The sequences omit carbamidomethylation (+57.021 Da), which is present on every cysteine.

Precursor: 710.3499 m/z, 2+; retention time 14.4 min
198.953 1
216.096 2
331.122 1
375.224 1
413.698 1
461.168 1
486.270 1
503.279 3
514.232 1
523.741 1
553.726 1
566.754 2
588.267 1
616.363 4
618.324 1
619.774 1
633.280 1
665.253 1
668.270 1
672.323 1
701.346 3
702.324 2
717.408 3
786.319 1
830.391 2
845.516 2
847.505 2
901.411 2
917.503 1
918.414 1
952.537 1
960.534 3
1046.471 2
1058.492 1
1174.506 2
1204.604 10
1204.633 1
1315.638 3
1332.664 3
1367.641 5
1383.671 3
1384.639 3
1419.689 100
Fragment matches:
| m/z | ion |
|---|---|
| 375.224 | y3 |
| 503.279 | y4 |
| 616.363 | y5 |
| 717.408 | y6 |
| 845.516 | y7 |
| 960.534 | y8 |
| 1204.604 | y10 |
| 1332.664 | y11 |
| 216.096 | b2 |
| 331.122 | b3 |
| 1174.506 | b10 |
| 1315.638 | y11-NH3 |
| 786.319 | b7-H2O |
| 514.232 | b9-H2O^2 |
| 701.346 | parent-H2O^2 |
| 1419.689 | parent |
Sequence: SQDEDKTLQEVK (near certain, 99%)
Mods: none | Elemental formula: C58H98N16O25 | Backbone bonds with an ion: 10 of 11 | From protein: Amyloid beta (A4) precursor-like protein 2 (aplp2, A0A8C9Z3J9) | Protein positions: 292-303 | Order taken from the database: V11-K12

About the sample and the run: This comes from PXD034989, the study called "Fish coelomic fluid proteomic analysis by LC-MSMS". The protease used was trypsin. MS instrument: timsTOF Pro.